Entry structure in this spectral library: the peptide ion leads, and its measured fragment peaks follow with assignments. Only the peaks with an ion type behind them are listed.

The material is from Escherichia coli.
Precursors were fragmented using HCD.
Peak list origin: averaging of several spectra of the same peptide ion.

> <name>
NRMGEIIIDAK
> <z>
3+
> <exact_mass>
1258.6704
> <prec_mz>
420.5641
#m/z (Th)	Intensity [%]	Ion
102.055	25.2	imm(E)
129.103	61.4	y1-H2O
130.087	18.8	y1-NH3
147.113	35.5	y1
218.151	60.3	y2
333.177	32.4	y3
446.263	44.2	y4
559.347	33.1	y5
560.261	19.7	a5
588.257	100.0	b5
701.341	29.9	b6
Estimated probability: 99%